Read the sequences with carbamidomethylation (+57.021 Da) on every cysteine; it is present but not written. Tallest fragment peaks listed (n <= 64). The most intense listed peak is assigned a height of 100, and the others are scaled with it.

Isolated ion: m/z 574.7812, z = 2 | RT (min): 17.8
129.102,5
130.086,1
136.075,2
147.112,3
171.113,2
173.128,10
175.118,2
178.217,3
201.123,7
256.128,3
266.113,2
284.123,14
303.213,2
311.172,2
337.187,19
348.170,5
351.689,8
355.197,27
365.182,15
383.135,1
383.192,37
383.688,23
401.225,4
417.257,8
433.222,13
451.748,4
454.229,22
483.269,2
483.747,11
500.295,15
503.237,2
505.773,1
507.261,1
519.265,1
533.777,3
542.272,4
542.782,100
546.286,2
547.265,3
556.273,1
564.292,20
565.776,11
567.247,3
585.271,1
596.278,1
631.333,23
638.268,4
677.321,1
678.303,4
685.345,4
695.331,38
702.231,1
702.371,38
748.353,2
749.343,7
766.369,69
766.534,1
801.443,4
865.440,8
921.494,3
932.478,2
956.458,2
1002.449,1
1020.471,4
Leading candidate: [Gln->pyro-Glu]-QATVAMM[Oxidation]NRK [secure]
Chemical formula: C46H81N15O15S2
Theoretical neutral mass: 1147.5478 Da
Error: +0.0 ppm
Cleavages seen: 9 of 9
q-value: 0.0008
Measured neutral mass: 1147.548 Da
Stretches of unproven order: none
Interpreted peaks: y1-18 at 129.102; y1-17 at 130.086; y1 at 147.112; internal VA at 171.113; internal TV-28 at 173.128; internal TV at 201.123; a3 at 256.128; b3-18 at 266.113; b3 at 284.123; y2 at 303.213; y5^2+ at 348.170; y6-64^2+ at 351.689; a4 at 355.197; b4-18 at 365.182; b4 at 383.192; y6^2+ at 383.688; y7-64^2+ at 401.225; y3 at 417.257; y7^2+ at 433.222; y8-64^2+ at 451.748; b5 at 454.229; y8^2+ at 483.747; y4-64 at 500.295; y9^2+ at 519.265; prec-64^2+ at 542.782; y4-18 at 546.286; y4-17 at 547.265; y4 at 564.292; prec-18^2+ at 565.776; b6 at 585.271; y5-64 at 631.333; y5-17 at 678.303; y5 at 695.331; y6-64 at 702.371; y6-17 at 749.343; y6 at 766.369; y7-64 at 801.443; y7 at 865.440; b9 at 1002.449

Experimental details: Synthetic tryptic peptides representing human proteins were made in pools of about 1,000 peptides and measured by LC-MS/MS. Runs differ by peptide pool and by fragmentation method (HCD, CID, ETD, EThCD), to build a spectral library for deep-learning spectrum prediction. Conditions of this sample: run type: standard; material: synthetic tryptic peptide pool. Fragmentation by HCD; spectra measured on Orbitrap Fusion ETD. Material: synthetic peptides.